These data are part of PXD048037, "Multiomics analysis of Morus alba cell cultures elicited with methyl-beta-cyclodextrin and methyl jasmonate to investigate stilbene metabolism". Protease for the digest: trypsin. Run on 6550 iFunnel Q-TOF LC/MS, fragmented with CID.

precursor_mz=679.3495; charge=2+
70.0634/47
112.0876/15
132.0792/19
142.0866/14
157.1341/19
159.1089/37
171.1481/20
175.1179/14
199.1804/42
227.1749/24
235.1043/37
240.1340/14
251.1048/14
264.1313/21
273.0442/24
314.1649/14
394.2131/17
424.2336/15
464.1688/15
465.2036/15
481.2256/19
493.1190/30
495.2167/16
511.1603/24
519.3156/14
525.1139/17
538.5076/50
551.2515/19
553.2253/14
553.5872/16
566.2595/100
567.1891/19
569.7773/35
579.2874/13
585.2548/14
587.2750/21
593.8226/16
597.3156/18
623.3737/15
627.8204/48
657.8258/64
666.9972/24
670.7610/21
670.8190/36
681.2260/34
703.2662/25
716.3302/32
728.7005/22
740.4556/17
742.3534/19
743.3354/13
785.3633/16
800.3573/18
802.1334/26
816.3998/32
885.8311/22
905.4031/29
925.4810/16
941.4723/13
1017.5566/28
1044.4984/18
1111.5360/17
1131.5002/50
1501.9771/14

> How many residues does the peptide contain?
11 residues.

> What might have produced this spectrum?
IIPEYYPYGSR [90%]

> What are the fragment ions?
imm. P (70.0634); imm. R-NH3 (112.0876); y1 (175.1179); a2 (199.1804); b2 (227.1749); y4-NH3 (465.2036); internal PEYY (553.2253); y9 2+ (566.2595); y5 (579.2874); prec-NH3 2+ (670.8190); y6 (742.3534); y7 (905.4031); y9 (1131.5002)

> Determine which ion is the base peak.
m/z 566.2595 is identified as y9 2+, representing the last 9 residues (PEYYPYGSR), charge 2+.

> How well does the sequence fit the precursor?
The error is +9.6 ppm, given a calculated m/z of 679.3430.

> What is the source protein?
Glucose-6-phosphate 1-dehydrogenase (L484_016375, W9SCJ1, Morus notabilis), residues 567 to 577; number of other genes with the same peptide: 1.